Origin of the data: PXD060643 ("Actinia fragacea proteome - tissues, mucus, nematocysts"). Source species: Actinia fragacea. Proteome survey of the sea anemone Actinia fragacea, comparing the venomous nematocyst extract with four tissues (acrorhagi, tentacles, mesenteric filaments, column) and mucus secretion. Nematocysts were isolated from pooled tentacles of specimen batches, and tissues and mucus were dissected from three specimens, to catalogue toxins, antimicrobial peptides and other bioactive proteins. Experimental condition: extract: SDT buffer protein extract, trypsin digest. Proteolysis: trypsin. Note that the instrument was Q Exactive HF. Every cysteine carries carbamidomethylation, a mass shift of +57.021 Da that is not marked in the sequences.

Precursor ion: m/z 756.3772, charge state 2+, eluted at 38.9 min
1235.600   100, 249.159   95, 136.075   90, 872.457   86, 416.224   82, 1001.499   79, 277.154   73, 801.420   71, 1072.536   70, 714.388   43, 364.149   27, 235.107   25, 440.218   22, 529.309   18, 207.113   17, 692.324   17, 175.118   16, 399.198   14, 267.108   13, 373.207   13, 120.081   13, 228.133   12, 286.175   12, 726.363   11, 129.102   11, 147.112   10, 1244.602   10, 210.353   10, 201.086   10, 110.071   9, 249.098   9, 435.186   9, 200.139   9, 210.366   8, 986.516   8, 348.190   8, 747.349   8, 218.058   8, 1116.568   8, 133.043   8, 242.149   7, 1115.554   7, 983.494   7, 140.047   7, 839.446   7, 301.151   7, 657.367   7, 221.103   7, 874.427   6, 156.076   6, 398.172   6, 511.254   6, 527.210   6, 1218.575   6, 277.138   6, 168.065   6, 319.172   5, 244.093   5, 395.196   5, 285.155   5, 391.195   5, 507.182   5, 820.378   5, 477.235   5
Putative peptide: YIYAEASGQIPGSR (confidence 0.99)
PTMs: none
Molecular formula: C67H102N18O22
Monoisotopic mass: 1510.7416 Da
Backbone bonds with an ion: 11 of 13
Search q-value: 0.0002
Precursor neutral mass: 1510.740 Da
Stretches of unproven order: Y1-I2, G12-S13
Fragment matches:
1235.600   100 "y12", 249.159   95 "a2", 136.075   90 "imm. Y", 872.457   86 "y9", 416.224   82 "y4", 1001.499   79 "y10", 277.154   73 "b2", 801.420   71 "y8", 1072.536   70 "y11", 714.388   43 "y7", 364.149   27 "int YAE", 235.107   25 "int YA", 440.218   22 "b3", 529.309   18 "y5", 207.113   17 "int YA-CO", 692.324   17 "?", 175.118   16 "y1", 399.198   14 "y4-NH3", 267.108   13 "?", 373.207   13 "?", 120.081   13 "?", 228.133   12 "?", 286.175   12 "?", 726.363   11 "?", 129.102   11 "?", 147.112   10 "?", 1244.602   10 "?", 210.353   10 "?", 201.086   10 "int AE", 110.071   9 "?", 249.098   9 "?", 435.186   9 "int YAEA", 200.139   9 "?", 210.366   8 "?", 986.516   8 "?", 348.190   8 "int IYA", 747.349   8 "?", 218.058   8 "?", 1116.568   8 "?", 133.043   8 "?", 242.149   7 "int QI", 1115.554   7 "?", 983.494   7 "y10-H2O", 140.047   7 "?", 839.446   7 "?", 301.151   7 "?", 657.367   7 "y6", 221.103   7 "?", 874.427   6 "?", 156.076   6 "?", 398.172   6 "?", 511.254   6 "b4", 527.210   6 "?", 1218.575   6 "y12-NH3", 277.138   6 "?", 168.065   6 "?", 319.172   5 "y3", 244.093   5 "?", 395.196   5 "?", 285.155   5 "?", 391.195   5 "?", 507.182   5 "?", 820.378   5 "?", 477.235   5 "int IYAE"